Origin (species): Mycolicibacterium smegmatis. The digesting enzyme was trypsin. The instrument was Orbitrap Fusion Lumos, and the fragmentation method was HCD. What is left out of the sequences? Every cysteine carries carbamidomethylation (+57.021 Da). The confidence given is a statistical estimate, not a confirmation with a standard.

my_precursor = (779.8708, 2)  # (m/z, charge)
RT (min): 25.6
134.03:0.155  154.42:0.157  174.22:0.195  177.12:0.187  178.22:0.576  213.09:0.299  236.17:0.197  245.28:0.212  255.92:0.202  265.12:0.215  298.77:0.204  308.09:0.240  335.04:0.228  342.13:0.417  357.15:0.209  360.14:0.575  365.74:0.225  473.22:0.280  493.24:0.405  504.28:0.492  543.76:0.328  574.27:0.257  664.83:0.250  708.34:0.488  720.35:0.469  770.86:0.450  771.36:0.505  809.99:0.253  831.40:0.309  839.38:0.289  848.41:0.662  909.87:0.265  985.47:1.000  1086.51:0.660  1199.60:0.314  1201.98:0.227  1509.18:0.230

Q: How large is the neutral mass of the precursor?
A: From (m/z − 1.00728) × 2 we get 1557.727 Da.

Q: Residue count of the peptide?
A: 13 residues in total.

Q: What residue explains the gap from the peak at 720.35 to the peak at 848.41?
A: Gap: 128.06 | Match: glutamine (Q) | Residue mass: 128.06

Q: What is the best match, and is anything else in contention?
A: [Acetyl]-TSELTHQTDTVER (confidence 0.99)

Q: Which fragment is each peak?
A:
* 213.09 = b(2)-H2O
* 342.13 = b(3)-H2O
* 360.14 = b(3)
* 473.22 = b(4)
* 493.24 = y(8)²⁺
* 504.28 = y(4)
* 543.76 = y(9)²⁺
* 574.27 = b(5)
* 664.83 = y(11)²⁺
* 708.34 = y(12)²⁺
* 720.35 = y(6)
* 770.86 = precursor-H2O²⁺
* 771.36 = precursor-H2O²⁺ M+1
* 839.38 = b(7)
* 848.41 = y(7)
* 985.47 = y(8)
* 1086.51 = y(9)
* 1199.60 = y(10)

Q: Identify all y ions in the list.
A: y4, y6, y7, y8, y9, y10, y11 and y12.

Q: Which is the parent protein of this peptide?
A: Phosphoribosylformylglycinamidine synthase subunit PurL (purL, I7GEW9), residues 2 to 14.

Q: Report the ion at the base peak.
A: m/z 985.47: y(8), the last 8 residues (HQTDTVER), charge 1+.